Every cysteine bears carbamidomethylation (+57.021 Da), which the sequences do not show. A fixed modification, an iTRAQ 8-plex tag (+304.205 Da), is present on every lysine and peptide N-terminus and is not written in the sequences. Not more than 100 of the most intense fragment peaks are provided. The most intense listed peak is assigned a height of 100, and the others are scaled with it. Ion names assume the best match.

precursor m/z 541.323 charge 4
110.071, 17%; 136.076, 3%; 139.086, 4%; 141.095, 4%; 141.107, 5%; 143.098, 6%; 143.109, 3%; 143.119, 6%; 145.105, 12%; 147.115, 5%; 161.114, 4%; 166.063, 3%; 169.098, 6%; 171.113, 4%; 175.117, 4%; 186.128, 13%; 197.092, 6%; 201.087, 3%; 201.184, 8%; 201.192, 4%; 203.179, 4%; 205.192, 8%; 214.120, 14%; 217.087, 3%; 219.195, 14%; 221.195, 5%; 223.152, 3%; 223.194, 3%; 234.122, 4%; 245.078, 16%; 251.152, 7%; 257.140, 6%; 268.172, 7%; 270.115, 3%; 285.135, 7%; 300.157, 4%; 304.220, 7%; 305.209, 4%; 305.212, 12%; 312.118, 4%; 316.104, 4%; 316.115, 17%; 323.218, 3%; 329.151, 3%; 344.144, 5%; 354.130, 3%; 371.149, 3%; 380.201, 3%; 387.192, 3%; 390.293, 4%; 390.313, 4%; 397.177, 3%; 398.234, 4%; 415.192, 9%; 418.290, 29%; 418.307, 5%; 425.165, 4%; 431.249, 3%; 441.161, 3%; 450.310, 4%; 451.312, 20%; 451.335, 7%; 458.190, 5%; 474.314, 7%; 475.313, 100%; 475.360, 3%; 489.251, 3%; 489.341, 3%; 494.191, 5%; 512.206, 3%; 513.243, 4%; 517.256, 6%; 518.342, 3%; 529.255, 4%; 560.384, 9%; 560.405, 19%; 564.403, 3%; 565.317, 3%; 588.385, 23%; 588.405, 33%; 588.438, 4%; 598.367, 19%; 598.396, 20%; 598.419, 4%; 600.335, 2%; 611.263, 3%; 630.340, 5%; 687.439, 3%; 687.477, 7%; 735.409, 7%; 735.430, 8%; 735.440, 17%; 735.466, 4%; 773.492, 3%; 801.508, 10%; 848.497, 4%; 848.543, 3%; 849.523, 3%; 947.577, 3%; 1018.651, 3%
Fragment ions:
| m/z | ion |
|---|---|
| 475.313 | b2 |
| 588.405 | b3 |
| 418.290 | b1 |
| 598.396 | y2 |
| 451.312 | y1 |
| 560.405 | a3 |
| 316.115 | internal-DEA |
| 110.071 | immonium H |
| 735.440 | y3 |
| 305.212 | intact tag |
| 801.508 | b5 |
| 687.477 | b4 |
| 458.190 | internal-NVDE |
| 344.144 | internal-VDE |
| 300.157 | internal-EAV |
| 848.543 | y4 |
| 1018.651 | y6 |
Peptide: LGIVNVDEAVLHFK
Posterior probability: 99%
Other candidates: none in contention
Mods: only the fixed ones
Intensity explained: 42%
Bond coverage: 10 of 13
Source protein: Phosphoinositide-3-kinase adaptor protein 1 (PIK3AP1, A0ABI7WY36)
Residues: 655-668
Organism: Felis catus
Residues the ladder does not order: V6-E8, A9-V10

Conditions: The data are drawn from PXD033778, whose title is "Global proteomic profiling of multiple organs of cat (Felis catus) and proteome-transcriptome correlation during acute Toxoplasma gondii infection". This one is from Felis catus. Recorded for this sample: time: 7 days post-infection. The proteins had been digested by trypsin. The mass spectrometer used for acquisition was TripleTOF 5600.